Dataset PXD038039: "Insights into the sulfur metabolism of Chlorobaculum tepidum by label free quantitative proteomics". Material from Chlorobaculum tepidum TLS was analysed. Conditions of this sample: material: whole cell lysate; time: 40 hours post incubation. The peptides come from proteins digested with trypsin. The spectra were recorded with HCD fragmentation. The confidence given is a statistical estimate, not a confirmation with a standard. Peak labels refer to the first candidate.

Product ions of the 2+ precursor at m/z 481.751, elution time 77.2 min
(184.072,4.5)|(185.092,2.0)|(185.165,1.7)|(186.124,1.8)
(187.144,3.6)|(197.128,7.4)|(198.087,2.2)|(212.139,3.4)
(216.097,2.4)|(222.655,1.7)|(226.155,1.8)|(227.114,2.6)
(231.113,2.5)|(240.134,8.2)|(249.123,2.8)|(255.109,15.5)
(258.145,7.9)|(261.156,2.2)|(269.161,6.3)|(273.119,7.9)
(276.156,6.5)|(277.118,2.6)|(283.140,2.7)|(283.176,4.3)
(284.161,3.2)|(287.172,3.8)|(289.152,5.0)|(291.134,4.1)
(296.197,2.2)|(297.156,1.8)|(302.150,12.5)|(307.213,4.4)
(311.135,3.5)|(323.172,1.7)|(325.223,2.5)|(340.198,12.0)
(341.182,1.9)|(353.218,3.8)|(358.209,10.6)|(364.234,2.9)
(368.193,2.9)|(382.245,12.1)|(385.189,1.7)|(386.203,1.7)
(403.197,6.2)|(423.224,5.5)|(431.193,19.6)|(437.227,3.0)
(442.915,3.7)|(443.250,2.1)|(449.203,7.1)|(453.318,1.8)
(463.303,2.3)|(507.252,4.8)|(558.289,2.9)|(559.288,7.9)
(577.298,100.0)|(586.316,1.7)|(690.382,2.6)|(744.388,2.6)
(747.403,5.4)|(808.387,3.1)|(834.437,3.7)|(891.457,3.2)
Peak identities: y2 +EK (276.156) | y3 +F (423.224) | y5 +PG (577.298) | y5^2+ (289.152) | y6 +I (690.382) | y7 +G (747.403) | y8 +S (834.437) | y9 +G (891.457) | b3 +AGS (216.097) | b4 +G (273.119) | b5 +I (386.203) | y2-H2O (258.145) | y5-H2O (559.288) | y9-H2O^2+ (437.227) | b3-H2O (198.087) | b4-H2O (255.109) | b5-H2O (368.193) | a5 (358.209) | int(FE-CO) (249.123) | int(FE) (277.118) | int(PGF) (302.150) | int(PGFE) (431.193)
Match: AGSGIPGFEK
ID confidence: 99%
Mods: none; Molecular formula: C43H67N11O14; Theoretical neutral mass: 961.4869 Da; Intensity explained: 60%; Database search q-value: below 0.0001; Protein's organism: Chlorobaculum tepidum